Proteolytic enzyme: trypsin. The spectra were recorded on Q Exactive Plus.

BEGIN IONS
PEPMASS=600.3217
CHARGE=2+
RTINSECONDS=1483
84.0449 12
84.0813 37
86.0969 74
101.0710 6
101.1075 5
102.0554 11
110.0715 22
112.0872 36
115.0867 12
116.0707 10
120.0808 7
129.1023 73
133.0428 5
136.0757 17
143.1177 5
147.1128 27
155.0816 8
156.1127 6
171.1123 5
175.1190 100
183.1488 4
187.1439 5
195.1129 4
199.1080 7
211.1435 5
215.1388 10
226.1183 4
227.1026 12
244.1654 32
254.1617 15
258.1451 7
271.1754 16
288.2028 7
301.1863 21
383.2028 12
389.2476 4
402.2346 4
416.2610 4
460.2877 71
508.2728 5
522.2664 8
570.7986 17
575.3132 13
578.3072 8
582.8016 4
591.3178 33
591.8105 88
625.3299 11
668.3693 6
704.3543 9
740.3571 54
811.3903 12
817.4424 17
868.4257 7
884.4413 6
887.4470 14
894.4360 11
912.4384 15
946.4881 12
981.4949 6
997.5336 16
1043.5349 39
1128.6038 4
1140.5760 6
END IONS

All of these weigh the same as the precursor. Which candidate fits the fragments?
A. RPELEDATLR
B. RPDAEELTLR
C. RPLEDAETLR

A, which is RPELEDATLR.

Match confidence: near certain, 99%
Peaks accounted for: immonium E-H2O at 84.0449, immonium L/I at 86.0969, immonium E at 102.0554, immonium R-NH3 at 112.0872, y1 at 175.1190, internal TL-CO at 187.1439, internal PE-CO at 199.1080, internal TL at 215.1388, internal PE at 227.1026, b2 at 254.1617, y2-NH3 at 271.1754, y2 at 288.2028, b3 at 383.2028, y3 at 389.2476, y4 at 460.2877, y9²⁺ at 522.2664, y5 at 575.3132, precursor-H2O²⁺ at 591.3178, precursor-NH3²⁺ at 591.8105, b5 at 625.3299, y6 at 704.3543, b6 at 740.3571, b7 at 811.3903, y7 at 817.4424, a8 at 884.4413, b8-H2O at 894.4360, b8 at 912.4384, y8 at 946.4881, y9 at 1043.5349